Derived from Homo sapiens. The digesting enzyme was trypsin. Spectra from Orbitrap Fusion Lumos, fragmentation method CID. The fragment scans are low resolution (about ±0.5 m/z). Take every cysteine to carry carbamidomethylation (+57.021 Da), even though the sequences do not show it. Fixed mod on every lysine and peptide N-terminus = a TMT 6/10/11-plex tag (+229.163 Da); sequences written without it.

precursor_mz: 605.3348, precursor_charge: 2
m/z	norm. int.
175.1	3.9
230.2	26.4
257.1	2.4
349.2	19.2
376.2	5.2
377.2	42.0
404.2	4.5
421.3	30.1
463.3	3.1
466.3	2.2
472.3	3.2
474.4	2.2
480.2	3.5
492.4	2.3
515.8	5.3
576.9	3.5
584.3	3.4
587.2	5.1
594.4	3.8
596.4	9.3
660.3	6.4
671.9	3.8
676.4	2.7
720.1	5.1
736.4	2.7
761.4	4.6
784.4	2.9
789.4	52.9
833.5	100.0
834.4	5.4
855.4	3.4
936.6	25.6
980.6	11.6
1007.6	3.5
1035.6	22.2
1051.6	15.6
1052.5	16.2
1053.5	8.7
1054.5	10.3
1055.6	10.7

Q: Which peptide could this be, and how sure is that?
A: FPWEFVR
Match probability: 99%

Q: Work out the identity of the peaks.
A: y1 (175.1); y2-NH3 (257.1); a1 (349.2); b1 (377.2); y3-NH3 (404.2); y3 (421.3); b2 (474.4); prec-H2O++ (596.4); b3 (660.3); y5 (736.4); a4 (761.4); b4 (789.4); y6 (833.5); y6 isotope (834.4); b5 (936.6); a6 (1007.6); b6 (1035.6)

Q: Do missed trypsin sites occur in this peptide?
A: There are none.

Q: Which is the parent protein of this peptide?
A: ATPase family gene 2 protein homolog B (AFG2B, Q9BVQ7), residues 486 to 492.

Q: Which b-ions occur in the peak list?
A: b1, b2, b3, b4, b5 and b6.